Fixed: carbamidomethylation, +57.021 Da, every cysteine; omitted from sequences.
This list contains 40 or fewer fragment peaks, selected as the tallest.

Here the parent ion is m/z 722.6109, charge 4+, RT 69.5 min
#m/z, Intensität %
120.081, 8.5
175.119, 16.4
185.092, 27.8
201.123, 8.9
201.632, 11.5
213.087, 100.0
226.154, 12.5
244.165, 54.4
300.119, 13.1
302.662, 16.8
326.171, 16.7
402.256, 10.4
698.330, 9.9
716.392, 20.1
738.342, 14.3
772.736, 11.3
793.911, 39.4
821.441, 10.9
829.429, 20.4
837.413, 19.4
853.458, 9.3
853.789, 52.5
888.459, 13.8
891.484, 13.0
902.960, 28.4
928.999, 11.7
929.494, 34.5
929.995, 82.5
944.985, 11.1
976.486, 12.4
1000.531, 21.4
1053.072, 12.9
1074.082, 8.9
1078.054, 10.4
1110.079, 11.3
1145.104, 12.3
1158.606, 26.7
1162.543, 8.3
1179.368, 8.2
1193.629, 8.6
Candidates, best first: {"VSDHALDVVM(ox)FAEANEAELDSILARR": "90%"}
Chemical formula: C123H199N35O43S
Explained intensity: 22%
Protein match: Uronate isomerase (uxaC, Q8XAI7)
Protein positions: 236-261
Organism: Escherichia coli
Neutral mass: 2886.414 Da
Ions assigned: y14++ at 793.911, y16++ at 902.960, y15++ at 829.429, b8+ at 837.413, y1+ at 175.119, b7+ at 738.342, y17++ at 976.486, y3++ at 201.632, y3+ at 402.256, immonium F at 120.081

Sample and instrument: The biological material was derived from Escherichia coli. The sample: material: Fanconi anaemia monoubiquitin ligase complex; extract: SCX fractionation; fraction: SCX 17. Peptides were generated by digestion with trypsin. The mass spectrometer was Q Exactive.